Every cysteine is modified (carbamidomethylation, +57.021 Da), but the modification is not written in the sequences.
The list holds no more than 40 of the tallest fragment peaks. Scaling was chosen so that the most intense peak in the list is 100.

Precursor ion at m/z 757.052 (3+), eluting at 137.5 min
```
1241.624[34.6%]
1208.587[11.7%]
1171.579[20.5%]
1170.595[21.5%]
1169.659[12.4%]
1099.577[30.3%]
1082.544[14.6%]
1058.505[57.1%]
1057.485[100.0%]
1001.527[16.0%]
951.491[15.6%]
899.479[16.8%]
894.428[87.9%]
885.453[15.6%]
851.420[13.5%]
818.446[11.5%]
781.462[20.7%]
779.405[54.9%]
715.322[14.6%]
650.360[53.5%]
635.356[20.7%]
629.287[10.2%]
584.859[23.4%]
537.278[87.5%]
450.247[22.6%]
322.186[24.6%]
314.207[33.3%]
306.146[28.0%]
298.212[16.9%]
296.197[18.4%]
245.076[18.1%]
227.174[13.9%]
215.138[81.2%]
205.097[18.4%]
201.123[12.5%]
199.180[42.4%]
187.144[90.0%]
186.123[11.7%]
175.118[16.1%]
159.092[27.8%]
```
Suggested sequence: TLVLTGQWEALYDEISQFR (prob. 0.99)
Molecular formula: C104H157N25O32
Bond coverage: 12 of 18
Precursor neutral mass: 2268.134 Da
Stretches of unproven order: T1-L2, L4-E9
Peaks accounted for:
159.092,imm. W
175.118,y1
187.144,a2
201.123,IS internal
215.138,b2
245.076,DE internal
296.197,b3-18
314.207,b3
322.186,y2
450.247,y3
537.278,y4
650.360,y5
779.405,y6
894.428,y7
1057.485,y8
1082.544,b10-17
1099.577,b10
1241.624,y10

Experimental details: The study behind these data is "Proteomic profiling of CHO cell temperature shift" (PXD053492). This sample is of Cricetulus griseus origin. Recorded for this sample: strain: CHO-K1 (monoclonal antibody producing); material: cells; medium: SFM-II; treatment: 37 °C (no shift). Digestion enzyme: trypsin. The instrument was Orbitrap Eclipse, and the fragmentation method was HCD.